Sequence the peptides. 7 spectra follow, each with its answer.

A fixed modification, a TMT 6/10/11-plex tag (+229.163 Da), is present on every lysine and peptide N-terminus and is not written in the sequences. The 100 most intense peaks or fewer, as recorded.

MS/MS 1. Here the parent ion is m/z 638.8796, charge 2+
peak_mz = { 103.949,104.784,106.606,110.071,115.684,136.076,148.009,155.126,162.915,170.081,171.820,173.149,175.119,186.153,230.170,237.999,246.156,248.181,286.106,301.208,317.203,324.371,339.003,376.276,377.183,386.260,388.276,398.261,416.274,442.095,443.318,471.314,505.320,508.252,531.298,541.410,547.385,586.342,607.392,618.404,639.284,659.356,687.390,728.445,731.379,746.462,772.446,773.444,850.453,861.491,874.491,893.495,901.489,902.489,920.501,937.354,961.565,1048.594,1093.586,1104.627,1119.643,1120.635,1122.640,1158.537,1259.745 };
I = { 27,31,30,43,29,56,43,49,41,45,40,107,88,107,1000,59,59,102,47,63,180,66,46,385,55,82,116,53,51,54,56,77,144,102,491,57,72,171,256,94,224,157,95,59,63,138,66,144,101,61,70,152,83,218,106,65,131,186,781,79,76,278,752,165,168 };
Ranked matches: {"SVDQLEK": "firm"}
Formula: C50[13C]8H99N11[15N]2O18 | Theoretical neutral mass: 1275.7440 Da | Intensity explained: 34% | Measured neutral mass: 1275.745 Da
Fragment assignments: 230.170 whole tag, 317.203 b(1), 376.276 y(1), 388.276 a(2), 398.261 b(2)-H2O, 416.274 b(2), 505.320 y(2), 531.298 b(3), 618.404 y(3), 659.356 b(4), 728.445 y(4)-H2O, 746.462 y(4), 772.446 b(5), 861.491 y(5), 901.489 b(6)

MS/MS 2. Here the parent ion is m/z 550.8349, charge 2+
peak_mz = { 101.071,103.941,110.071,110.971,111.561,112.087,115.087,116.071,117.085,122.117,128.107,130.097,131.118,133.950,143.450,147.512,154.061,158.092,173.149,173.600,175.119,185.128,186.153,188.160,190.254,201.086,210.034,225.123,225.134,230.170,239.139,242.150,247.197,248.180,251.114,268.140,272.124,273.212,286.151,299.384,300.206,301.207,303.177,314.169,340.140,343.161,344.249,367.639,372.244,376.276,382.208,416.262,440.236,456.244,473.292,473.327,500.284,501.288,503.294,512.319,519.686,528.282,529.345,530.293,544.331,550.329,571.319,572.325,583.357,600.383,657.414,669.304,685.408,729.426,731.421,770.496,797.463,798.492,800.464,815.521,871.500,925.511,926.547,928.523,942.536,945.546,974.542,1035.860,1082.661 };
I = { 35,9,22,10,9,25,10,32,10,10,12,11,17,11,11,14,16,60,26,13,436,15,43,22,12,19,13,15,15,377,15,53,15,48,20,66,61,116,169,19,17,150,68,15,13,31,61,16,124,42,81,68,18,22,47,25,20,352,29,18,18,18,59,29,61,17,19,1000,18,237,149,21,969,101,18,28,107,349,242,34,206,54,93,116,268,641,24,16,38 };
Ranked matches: {"AAEAILQR": "firm"}
Formula: C45[13C]4H86N13[15N]O14 | Theoretical neutral mass: 1099.6552 Da | Intensity explained: 69% | Measured neutral mass: 1099.655 Da
Fragment assignments: 101.071 immonium Q, 112.087 immonium R-NH3, 158.092 y(1)-NH3, 175.119 y(1), 185.128 int(AI), 201.086 int(AE), 230.170 whole tag, 242.150 int(LQ), 272.124 int(AEA), 273.212 a(1), 286.151 y(2)-NH3, 301.207 b(1), 303.177 y(2), 314.169 int(EAI), 344.249 a(2), 372.244 b(2), 416.262 y(3), 473.292 a(3), 501.288 b(3), 512.319 y(4)-NH3, 529.345 y(4), 544.331 a(4), 572.325 b(4), 583.357 y(5)-NH3, 600.383 y(5), 657.414 a(5), 685.408 b(5), 729.426 y(6), 770.496 a(6), 798.492 b(6), 800.464 y(7), 926.547 b(7)

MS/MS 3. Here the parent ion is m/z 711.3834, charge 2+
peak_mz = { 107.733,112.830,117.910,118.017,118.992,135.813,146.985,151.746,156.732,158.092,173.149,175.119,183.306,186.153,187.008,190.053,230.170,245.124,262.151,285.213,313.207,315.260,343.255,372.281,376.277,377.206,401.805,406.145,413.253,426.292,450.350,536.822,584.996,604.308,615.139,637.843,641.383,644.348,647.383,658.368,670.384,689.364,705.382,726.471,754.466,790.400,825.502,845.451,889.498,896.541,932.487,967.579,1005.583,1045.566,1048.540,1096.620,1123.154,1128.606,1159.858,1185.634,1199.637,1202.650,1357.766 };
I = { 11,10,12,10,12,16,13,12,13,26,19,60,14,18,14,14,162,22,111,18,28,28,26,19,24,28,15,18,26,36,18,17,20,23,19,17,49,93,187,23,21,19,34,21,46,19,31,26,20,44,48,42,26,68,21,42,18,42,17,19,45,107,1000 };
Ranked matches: {"M[Oxidation]LSQLAAAESR": "firm"}
Formula: C56[13C]4H105N16[15N]O20S | Theoretical neutral mass: 1420.7547 Da | Intensity explained: 30% | Measured neutral mass: 1420.752 Da
Fragment assignments: 158.092 y(1)-NH3, 175.119 y(1), 230.170 whole tag, 245.124 y(2)-NH3, 262.151 y(2), 377.206 b(1), 426.292 b(2)-CH4SO, 604.308 y(6), 641.383 b(4)-CH4SO, 705.382 b(4), 754.466 b(5)-CH4SO, 825.502 b(6)-CH4SO, 845.451 y(8), 889.498 b(6), 896.541 b(7)-CH4SO, 932.487 y(9), 967.579 b(8)-CH4SO, 1045.566 y(10), 1096.620 b(9)-CH4SO

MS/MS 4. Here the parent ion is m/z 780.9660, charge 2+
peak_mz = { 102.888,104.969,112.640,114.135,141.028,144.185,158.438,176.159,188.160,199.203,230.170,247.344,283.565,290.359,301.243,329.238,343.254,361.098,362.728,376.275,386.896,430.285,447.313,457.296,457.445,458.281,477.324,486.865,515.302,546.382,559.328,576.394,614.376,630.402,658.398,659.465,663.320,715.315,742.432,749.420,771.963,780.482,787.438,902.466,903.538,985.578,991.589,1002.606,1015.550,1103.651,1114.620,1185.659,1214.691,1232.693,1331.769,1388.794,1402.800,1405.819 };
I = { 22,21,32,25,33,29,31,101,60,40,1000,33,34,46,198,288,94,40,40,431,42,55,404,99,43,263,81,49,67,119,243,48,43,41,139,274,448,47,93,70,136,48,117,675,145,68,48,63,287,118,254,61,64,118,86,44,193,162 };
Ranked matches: {"VETVEDLVAK": "firm"}
Formula: C64[13C]8H123N13[15N]2O22 | Theoretical neutral mass: 1559.9176 Da | Intensity explained: 70% | Measured neutral mass: 1559.917 Da
Fragment assignments: 230.170 whole tag, 301.243 a(1), 329.238 b(1), 376.275 y(1), 430.285 a(2), 447.313 y(2), 458.281 b(2), 546.382 y(3), 559.328 b(3), 630.402 a(4), 658.398 b(4), 659.465 y(4), 771.963 precursor-H2O 2+, 787.438 b(5), 902.466 b(6), 903.538 y(6), 985.578 y(7)-NH3, 1002.606 y(7), 1015.550 b(7), 1103.651 y(8), 1114.620 b(8), 1185.659 b(9), 1214.691 y(9)-H2O, 1232.693 y(9)

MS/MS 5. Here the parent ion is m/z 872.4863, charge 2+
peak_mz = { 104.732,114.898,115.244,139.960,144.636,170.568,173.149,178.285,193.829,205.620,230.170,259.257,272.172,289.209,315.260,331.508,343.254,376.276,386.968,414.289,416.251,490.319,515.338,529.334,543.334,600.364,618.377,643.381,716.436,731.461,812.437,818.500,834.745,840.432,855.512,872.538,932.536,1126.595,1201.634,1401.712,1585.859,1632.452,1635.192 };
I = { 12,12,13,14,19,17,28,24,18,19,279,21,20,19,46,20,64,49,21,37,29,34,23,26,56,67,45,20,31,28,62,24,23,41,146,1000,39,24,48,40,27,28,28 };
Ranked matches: {"LAEGPDNSLQNK": "firm"}
Formula: C69[13C]8H128N18[15N]2O25 | Theoretical neutral mass: 1742.9569 Da | Intensity explained: 37% | Measured neutral mass: 1742.958 Da
Fragment assignments: 230.170 whole tag, 315.260 a(1), 343.254 b(1), 376.276 y(1), 414.289 b(2), 490.319 y(2), 515.338 a(3), 543.334 b(3), 600.364 y(3)-H2O, 618.377 y(3), 731.461 y(4), 812.437 b(6), 818.500 y(5), 932.536 y(6), 1126.595 b(9), 1201.634 y(9), 1401.712 y(11)

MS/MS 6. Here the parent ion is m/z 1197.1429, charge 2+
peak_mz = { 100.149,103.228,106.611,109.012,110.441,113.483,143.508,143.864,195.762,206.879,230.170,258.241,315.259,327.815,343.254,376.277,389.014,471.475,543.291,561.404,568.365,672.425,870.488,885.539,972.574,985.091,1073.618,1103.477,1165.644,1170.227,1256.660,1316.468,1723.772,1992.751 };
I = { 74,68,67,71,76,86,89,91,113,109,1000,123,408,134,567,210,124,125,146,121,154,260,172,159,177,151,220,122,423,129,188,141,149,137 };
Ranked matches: {"LPQFGISTPGSDLDM[Oxidation]NVK": "good"}
Formula: C100[13C]8H175N23[15N]2O33S | Theoretical neutral mass: 2392.2714 Da | Intensity explained: 52% | Measured neutral mass: 2392.271 Da
Fragment assignments: 230.170 whole tag, 315.259 a(1), 343.254 b(1), 376.277 y(1), 543.291 int(PQFGI), 568.365 b(3), 672.425 y(4)-CH4SO, 885.539 b(6), 972.574 b(7), 1073.618 b(8)

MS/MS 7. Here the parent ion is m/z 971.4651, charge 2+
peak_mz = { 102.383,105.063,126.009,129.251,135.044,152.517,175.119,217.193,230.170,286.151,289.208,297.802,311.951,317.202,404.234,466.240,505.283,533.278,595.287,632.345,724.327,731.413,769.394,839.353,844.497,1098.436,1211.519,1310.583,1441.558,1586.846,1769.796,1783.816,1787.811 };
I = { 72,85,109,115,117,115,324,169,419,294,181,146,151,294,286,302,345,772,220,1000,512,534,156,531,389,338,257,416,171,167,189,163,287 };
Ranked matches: {"SSEVVLSGDDEEYQR": "firm"}
Formula: C78[13C]4H129N20[15N]O33 | Theoretical neutral mass: 1940.9166 Da | Intensity explained: 77% | Measured neutral mass: 1940.916 Da
Fragment assignments: 175.119 y(1), 230.170 whole tag, 286.151 y(2)-NH3, 289.208 a(1), 317.202 b(1), 404.234 b(2), 466.240 y(3), 505.283 a(3), 533.278 b(3), 595.287 y(4), 632.345 b(4), 724.327 y(5), 731.413 b(5), 839.353 y(6), 844.497 b(6), 1098.436 y(9), 1211.519 y(10), 1310.583 y(11)

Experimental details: This sample is of Canis lupus familiaris origin. The digestion used trypsin. Instrument for these spectra: Orbitrap Fusion Lumos.